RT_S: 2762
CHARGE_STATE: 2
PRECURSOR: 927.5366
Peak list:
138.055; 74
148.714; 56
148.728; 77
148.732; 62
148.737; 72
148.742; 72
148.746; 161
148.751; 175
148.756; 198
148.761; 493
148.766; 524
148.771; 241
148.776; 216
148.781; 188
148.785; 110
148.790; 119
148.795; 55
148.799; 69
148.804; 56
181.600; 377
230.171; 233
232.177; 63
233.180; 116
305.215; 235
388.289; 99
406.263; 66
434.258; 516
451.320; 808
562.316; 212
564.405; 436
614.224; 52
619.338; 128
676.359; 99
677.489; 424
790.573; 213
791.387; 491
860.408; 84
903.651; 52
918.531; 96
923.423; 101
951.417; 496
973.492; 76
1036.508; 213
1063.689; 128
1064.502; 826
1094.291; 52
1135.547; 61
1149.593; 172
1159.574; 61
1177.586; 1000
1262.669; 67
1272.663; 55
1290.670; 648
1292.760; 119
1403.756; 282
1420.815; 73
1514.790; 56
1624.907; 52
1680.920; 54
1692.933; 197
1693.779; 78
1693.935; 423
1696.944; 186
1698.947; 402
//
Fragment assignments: y(1) +K(tmtpro) at 451.320; y(2) +L at 564.405; y(3) +L at 677.489; y(4) +L at 790.573; y(5) +L at 903.651; y(6) +C(cam) at 1063.689; y(9) +GGD at 1292.760; y(10) +Q at 1420.815; b(1) +(tmtpro)-E at 434.258; b(2) +Q at 562.316; b(3) +G at 619.338; b(4) +G at 676.359; b(5) +D at 791.387; b(6) +C(cam) at 951.417; b(7) +L at 1064.502; b(8) +L at 1177.586; b(9) +L at 1290.670; b(10) +L at 1403.756; b(8)-H2O at 1159.574; b(9)-H2O at 1272.663; a(1) at 406.263; a(6) at 923.423; a(7) at 1036.508; a(8) at 1149.593; a(9) at 1262.669; p-H2O^2+ at 918.531; cleaved tag at 305.215
Best hit: (tmtpro)-EQGGDC(cam)LLLLK(tmtpro), probability 0.99
Elemental formula: C69[13C]14H142N16[15N]4O24S
Precursor error: +0.5 ppm
Explained intensity: 59%
Measured neutral mass: 1853.059 Da
Order not shown by the fragments: none

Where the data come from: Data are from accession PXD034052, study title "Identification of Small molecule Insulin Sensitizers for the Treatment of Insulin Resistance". organism=Mus musculus. Recorded for this sample: multiplex: pooled TMTpro-16plex channels of mixed experimental conditions. Protein digestion was performed with trypsin. Instrument: Orbitrap Eclipse, HCD.